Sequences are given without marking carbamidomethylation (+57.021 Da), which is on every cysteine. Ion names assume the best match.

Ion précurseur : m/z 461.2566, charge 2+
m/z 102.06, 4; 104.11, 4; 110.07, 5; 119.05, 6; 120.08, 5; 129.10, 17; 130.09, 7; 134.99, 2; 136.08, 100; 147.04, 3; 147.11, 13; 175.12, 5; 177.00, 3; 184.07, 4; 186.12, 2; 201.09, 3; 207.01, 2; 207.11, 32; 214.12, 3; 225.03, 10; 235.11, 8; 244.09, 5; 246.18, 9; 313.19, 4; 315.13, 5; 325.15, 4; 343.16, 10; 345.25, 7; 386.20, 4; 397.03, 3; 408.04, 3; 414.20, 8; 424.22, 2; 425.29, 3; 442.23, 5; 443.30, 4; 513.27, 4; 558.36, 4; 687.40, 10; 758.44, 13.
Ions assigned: 147.11 = y1, 246.18 = y2, 345.25 = y3, 558.36 = y5, 687.40 = y6, 758.44 = y7, 235.11 = b2, 129.10 = y1-H2O, 130.09 = y1-NH3, 207.11 = a2, 186.12 = int(NV-CO), 201.09 = int(AE), 214.12 = int(NV), 244.09 = int(EN), 313.19 = int(NVV), 315.13 = int(AEN), 325.15 = int(ENV-H2O), 343.16 = int(ENV), 414.20 = int(AENV), 442.23 = int(ENVV), 102.06 = E immonium, 136.08 = Y immonium
Putative peptide: YAENVVVK [99%]
Mods: none; Mass error: +2.1 ppm; Share of listed intensity explained: 79%; Cleavages seen: 6 of 7; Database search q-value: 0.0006; Observed mass: 920.499 Da

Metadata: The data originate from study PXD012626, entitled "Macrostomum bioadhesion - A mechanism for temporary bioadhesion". The sample comes from Macrostomum lignano. Experimental condition: strain: DV1. Digest: trypsin. Acquisition details: instrument Q Exactive, fragmentation HCD.